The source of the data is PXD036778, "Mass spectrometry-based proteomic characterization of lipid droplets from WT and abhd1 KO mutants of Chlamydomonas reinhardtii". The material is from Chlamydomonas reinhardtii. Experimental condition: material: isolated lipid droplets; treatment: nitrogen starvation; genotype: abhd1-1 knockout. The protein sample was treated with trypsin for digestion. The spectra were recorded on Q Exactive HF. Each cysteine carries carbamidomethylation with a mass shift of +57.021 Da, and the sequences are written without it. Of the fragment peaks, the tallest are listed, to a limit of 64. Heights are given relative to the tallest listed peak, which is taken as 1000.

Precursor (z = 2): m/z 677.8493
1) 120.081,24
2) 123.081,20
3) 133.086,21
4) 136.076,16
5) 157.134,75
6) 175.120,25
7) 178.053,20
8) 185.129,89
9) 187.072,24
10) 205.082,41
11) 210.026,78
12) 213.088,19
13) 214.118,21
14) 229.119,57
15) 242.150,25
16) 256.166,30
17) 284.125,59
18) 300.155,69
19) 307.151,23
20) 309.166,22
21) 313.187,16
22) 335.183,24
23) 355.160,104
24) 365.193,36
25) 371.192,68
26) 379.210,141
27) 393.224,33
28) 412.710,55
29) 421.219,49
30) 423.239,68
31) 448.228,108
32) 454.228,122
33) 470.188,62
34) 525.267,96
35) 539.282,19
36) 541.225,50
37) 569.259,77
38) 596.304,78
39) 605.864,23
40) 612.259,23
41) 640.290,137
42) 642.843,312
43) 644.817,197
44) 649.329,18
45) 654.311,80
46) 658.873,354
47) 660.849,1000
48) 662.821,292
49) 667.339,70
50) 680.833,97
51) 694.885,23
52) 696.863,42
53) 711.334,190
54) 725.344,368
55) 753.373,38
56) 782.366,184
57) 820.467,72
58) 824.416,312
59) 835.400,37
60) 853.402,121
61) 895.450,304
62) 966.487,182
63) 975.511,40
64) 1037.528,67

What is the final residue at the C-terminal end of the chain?
Alanine, written A.

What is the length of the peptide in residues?
Peptide length = 15 residues.

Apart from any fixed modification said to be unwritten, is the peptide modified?
None.

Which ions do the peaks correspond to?
y2 +DA at 205.08, b2 +AL at 185.13, b3 +A at 256.17, b4 +D at 371.19, b7 +PDA at 654.31, b8 +A at 725.34, b9 +V at 824.42, b10 +A at 895.45, b11 +A at 966.49, b12 +A at 1037.53, y2-H2O at 187.07, y3-H2O at 300.16, a2 at 157.13, int(AAA) at 214.12, int(AAV) at 242.15, int(ADP) at 284.13, int(AAVA) at 313.19, int(PDAA) at 355.16, int(PDAAV) at 454.23, int(PDAAVA) at 525.27

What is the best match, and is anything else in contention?
ALADPDAAVAAALDA
Certainty: very high
Lower-ranked matches: -

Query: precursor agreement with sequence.
The expected m/z is 677.8461, making the error +4.7 ppm.

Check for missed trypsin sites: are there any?
None were missed.

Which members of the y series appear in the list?
y2.

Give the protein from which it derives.
Uncharacterized protein (CHLRE_09g405500v5, A0A2K3DF70), residues 150 to 164.